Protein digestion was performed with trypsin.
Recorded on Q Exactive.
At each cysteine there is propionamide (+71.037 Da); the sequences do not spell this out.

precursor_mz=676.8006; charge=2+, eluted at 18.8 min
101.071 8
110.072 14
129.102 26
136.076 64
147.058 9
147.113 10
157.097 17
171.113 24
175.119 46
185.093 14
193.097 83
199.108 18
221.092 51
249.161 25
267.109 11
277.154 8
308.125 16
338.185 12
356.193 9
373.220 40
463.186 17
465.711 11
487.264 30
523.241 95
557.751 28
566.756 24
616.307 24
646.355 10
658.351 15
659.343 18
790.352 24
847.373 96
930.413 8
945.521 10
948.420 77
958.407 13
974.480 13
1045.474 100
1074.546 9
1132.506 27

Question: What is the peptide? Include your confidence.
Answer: GYSPTGCENPTR
Confidence: 99%

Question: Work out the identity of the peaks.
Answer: 1045.474 y9 | 847.373 y7 | 523.241 y9^2+ | 193.097 a2 | 948.420 y8 | 136.076 immonium Y | 221.092 b2 | 175.119 y1 | 373.220 y3 | 487.264 y4 | 557.751 y10-H2O^2+ | 1132.506 y10 | 171.113 PT-CO internal | 790.352 y6 | 616.307 y5 | 566.756 y10^2+ | 199.108 PT internal | 157.097 SP-CO internal | 308.125 b3 | 185.093 SP internal | 465.711 y8-H2O^2+ | 356.193 y3-NH3 | 930.413 y8-H2O